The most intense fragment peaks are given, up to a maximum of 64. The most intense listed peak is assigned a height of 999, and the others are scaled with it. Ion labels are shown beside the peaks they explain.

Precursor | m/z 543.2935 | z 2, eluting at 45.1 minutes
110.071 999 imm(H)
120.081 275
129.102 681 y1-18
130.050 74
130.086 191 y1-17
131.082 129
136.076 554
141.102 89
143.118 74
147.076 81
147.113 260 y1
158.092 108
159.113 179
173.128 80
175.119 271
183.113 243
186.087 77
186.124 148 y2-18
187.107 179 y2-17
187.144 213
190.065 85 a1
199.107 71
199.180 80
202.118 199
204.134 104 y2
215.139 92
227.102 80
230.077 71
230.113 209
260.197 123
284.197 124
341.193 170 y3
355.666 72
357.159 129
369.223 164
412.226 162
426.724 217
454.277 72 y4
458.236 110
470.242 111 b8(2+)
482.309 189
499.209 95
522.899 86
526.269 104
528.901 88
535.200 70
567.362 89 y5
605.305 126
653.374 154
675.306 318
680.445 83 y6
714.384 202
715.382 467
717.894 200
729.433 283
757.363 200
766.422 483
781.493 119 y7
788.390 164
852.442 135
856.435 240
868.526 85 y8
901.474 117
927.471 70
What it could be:
1. [Carbamidomethyl]-C[Carbamidomethyl]STILLHGK - highly likely
PTMs: carbamidomethylation on the N-terminus and carbamidomethylation on C1 | Formula: C46H80N14O14S | Theoretical neutral mass: 1084.5699 Da | Error: +2.3 ppm | Explained intensity: 29% | Cleavages seen: 8 of 8 | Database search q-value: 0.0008 | From protein: Sodium/potassium-transporting ATPase subunit alpha (ATP1A3, F1MR06) | Position in protein: 522-530 | Residues whose order the peaks leave open: none

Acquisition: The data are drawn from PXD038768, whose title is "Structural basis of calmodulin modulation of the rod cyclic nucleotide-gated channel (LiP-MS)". The sample derives from Bos taurus. Conditions of this sample: material: rod outer segment membranes. Cleavage enzyme: trypsin. Spectra from Orbitrap Exploris 480, fragmentation method HCD.